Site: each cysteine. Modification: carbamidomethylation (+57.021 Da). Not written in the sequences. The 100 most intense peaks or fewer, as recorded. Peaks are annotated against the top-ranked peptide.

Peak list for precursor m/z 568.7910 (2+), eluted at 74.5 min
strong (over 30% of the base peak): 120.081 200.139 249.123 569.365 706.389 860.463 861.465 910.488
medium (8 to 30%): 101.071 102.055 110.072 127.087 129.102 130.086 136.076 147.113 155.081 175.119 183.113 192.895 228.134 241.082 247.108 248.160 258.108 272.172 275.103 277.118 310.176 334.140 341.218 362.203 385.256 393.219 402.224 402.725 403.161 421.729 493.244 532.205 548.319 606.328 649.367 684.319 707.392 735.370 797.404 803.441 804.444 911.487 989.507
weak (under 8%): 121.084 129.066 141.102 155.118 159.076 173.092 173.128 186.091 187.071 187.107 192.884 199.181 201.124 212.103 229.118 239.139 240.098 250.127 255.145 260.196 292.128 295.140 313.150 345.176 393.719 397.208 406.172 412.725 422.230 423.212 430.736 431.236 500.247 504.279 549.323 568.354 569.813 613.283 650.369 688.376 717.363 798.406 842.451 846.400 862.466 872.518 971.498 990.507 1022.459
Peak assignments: 175.119 is y1, 272.172 is y2, 385.256 is y3, 548.319 is y4, 649.367 is y5, 706.389 is y6, 803.441 is y7, 402.224 is y7(2+), 860.463 is y8, 430.736 is y8(2+), 989.507 is y9, 277.118 is b2, 334.140 is b3, 255.145 is y2-NH3, 688.376 is y6-H2O, 393.219 is y7-H2O(2+), 842.451 is y8-H2O, 421.729 is y8-H2O(2+), 971.498 is y9-H2O, 249.123 is a2, 127.087 is GP-CO internal, 155.081 is GP internal, 159.076 is GT internal, 187.071 is EG internal, 212.103 is GPG internal, 313.150 is GPGT internal, 102.055 is imm(E), 120.081 is imm(F), 136.076 is imm(Y), 121.084 is imm(F)+i, 250.127 is a2+i, 393.719 is y7-H2O(2+)+i, 402.725 is y7(2+)+i, 422.230 is y8-H2O(2+)+i, 431.236 is y8(2+)+i, 549.323 is y4+i, 650.369 is y5+i, 707.392 is y6+i, 804.444 is y7+i, 861.465 is y8+i, 862.466 is y8+2i, 990.507 is y9+i
Candidates, best first:
  FEGPGTYIPR	almost certain
Elemental formula: C53H77N13O15 | Theoretical neutral mass: 1135.5662 Da | Explained intensity: 53% | Cleavages seen: 9 of 9 | Protein match: Major vault protein (MVP, Q14764) | Order taken from the database: none

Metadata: Taxonomy: Homo sapiens. Sample conditions: material: saliva; clinical group: healthy; fraction: 8. The peptide ions were fragmented by HCD.